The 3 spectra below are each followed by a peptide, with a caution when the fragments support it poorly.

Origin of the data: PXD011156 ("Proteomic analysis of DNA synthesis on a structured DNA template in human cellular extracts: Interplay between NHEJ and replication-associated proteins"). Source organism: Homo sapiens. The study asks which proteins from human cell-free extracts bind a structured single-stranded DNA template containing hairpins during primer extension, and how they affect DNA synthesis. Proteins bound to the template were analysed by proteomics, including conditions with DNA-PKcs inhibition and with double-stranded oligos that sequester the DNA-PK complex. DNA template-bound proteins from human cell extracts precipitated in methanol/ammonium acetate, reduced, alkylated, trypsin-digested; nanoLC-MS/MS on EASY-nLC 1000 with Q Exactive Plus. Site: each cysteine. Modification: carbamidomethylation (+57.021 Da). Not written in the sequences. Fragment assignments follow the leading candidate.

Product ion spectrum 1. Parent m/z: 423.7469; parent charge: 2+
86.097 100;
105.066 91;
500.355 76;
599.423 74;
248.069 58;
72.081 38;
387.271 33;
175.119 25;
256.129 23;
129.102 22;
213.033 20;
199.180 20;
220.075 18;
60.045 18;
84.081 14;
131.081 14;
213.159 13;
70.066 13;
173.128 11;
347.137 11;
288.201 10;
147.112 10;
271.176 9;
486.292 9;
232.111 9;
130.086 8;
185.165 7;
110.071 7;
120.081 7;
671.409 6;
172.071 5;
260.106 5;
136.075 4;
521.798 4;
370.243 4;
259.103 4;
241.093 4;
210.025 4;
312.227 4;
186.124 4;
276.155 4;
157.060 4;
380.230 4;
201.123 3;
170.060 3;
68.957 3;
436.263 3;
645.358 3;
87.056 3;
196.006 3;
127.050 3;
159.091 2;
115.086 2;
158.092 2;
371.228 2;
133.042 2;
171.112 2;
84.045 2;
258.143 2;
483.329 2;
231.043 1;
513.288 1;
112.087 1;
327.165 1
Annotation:
60.045  a1
72.081  imm. V
86.097  imm. L/I
112.087  imm. R-17
133.042  imm. C(cam)
158.092  y1-17
175.119  y1
185.165  internal-VI-28
213.159  internal-VI
220.075  a2
232.111  internal-CV-28
248.069  b2
260.106  internal-CV
271.176  y2-17
288.201  y2
312.227  internal-VIV
347.137  b3
370.243  y3-17
380.230  y6^2
387.271  y3
483.329  y4-17
500.355  y4
599.423  y5
Ranking:
1. SCVIVIR (90%)
Precursor error: -0.1 ppm
Intensity explained: 60%
Bonds covered: 6 of 6

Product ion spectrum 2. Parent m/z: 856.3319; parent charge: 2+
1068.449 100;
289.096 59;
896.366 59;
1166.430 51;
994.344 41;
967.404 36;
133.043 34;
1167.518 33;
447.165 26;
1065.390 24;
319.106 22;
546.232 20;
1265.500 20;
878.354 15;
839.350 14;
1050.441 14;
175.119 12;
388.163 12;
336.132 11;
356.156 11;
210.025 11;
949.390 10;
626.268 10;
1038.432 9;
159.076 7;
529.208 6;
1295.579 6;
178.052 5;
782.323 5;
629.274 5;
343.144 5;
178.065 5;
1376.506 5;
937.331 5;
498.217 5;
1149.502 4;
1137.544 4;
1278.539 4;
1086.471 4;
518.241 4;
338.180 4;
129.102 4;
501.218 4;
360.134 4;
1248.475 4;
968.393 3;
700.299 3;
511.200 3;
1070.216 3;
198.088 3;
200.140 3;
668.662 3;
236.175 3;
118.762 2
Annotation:
133.043  imm. C(cam)
159.076  b2
175.119  y1
289.096  internal-CQ
319.106  b3
338.180  y2
360.134  internal-ACQ
388.163  internal-CQV
447.165  b4
498.217  y3
518.241  a5
529.208  b5-17
546.232  b5
626.268  y4
629.274  b6-18
700.299  b7-18
782.323  y6-98
839.350  y7-98
896.366  y8-98
937.331  y7
967.404  y9-98
968.393  y9-98 13C
994.344  y8
1065.390  y9
1068.449  y10-98
1166.430  y10
1167.518  y11-98
1248.475  y11-17
1265.500  y11
1295.579  y12-98
Ranking:
1. SACQVTAGGSS[+79.9663]QCYR (60%)
2. SACQVTAGGS[+79.9663]SQCYR (35%)
The peaks do not settle the modification site.
Source protein: Transcription termination factor 2 (TTF2, Q9UNY4)
Taxon: Homo sapiens

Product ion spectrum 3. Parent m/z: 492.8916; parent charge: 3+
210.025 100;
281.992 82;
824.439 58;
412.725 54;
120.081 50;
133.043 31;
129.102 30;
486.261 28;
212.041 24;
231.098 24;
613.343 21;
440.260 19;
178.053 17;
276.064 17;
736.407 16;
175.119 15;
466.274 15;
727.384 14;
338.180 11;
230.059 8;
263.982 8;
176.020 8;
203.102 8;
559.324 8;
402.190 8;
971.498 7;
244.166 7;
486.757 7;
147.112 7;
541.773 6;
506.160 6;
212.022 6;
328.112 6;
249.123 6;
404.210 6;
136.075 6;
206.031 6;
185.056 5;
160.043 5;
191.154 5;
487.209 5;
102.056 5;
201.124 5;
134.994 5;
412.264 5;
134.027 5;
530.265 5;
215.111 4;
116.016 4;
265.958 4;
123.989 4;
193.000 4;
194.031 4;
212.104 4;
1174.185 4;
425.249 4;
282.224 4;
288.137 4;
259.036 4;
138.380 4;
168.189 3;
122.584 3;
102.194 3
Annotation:
102.056  imm. E
120.081  imm. F
133.043  a1
136.075  imm. Y
175.119  y1
203.102  internal-TE-28
212.104  internal-PN
231.098  internal-TE
276.064  b2
338.180  y2
404.210  y6-17^2
412.725  y6^2
466.274  y3
486.261  y7^2
486.757  y7^2 13C
487.209  precursor-17^3
506.160  b4
541.773  y8-18^2
613.343  y4
727.384  y5
824.439  y6
971.498  y7
Ranking:
1. CDTEFPNFKYR (99%)
Precursor error: +1.8 ppm
Intensity explained: 46%
Bonds covered: 8 of 10
Source protein: Replication protein A 70 kDa DNA-binding subunit (RPA1, P27694)
Taxon: Homo sapiens